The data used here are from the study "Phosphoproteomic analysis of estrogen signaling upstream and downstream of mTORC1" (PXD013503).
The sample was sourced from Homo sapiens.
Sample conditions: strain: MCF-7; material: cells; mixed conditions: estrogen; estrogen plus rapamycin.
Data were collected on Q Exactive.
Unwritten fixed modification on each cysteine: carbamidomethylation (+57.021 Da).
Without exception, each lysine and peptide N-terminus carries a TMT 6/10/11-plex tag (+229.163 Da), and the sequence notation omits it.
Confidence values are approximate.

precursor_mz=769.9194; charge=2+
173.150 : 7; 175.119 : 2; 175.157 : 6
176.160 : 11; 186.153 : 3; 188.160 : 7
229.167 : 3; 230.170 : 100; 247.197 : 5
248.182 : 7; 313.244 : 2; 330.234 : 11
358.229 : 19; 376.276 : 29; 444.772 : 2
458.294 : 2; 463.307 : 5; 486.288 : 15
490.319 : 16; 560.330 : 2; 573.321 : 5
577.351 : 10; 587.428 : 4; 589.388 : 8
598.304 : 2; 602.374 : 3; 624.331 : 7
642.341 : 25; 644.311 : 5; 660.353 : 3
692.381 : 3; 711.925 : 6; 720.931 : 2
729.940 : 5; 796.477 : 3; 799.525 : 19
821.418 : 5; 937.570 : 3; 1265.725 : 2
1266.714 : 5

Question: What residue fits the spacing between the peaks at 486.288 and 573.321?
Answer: The spacing of 87.033 matches serine (S), whose residue mass is 87.032.

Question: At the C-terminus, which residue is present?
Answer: Lysine (K).

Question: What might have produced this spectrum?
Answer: QQSS(+79.97)PLVNK
Match confidence: firm

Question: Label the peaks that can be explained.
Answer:
ion	m/z
cleaved tag	230.17
a1	330.23
b1	358.23
y1	376.28
a2	458.29
b2	486.29
y2	490.32
b3	573.32
y3	589.39
b4-98	642.34
prec-98(2+)	720.93
y5	799.53

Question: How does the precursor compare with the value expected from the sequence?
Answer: Calculated m/z: 769.9208; error: -1.9 ppm.

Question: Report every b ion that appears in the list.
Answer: b1, b2 and b3.

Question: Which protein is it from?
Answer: G patch domain-containing protein 1 (GPATCH1, Q9BRR8), residues 712 to 720.